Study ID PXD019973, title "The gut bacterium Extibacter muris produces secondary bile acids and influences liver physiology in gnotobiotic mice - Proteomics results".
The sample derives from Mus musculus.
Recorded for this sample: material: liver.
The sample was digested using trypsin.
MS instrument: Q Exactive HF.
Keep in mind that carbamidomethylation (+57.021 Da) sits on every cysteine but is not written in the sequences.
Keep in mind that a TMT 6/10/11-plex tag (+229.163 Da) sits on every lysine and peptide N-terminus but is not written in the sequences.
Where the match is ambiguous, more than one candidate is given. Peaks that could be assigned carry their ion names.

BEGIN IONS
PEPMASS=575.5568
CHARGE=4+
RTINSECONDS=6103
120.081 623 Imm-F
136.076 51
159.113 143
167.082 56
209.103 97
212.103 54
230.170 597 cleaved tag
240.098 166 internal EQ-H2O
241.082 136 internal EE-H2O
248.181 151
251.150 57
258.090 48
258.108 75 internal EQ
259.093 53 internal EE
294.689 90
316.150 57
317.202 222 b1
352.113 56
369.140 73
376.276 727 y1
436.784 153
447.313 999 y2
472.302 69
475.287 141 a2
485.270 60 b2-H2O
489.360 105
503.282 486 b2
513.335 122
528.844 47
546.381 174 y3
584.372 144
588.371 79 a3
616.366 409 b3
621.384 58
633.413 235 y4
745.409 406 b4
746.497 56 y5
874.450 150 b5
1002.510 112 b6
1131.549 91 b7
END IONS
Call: SWIEEQEMGSFLSVAK
Posterior probability: 99%
Formula: C98[13C]8H165N21[15N]2O31S
Calculated monoisotopic mass: 2298.1972 Da
Precursor error: +0.4 ppm
Matched intensity: 79%
Cleavages seen: 12 of 15
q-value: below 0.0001
Taxon: Mus musculus
Observed mass: 2298.198 Da
Stretches of unproven order: M8-F11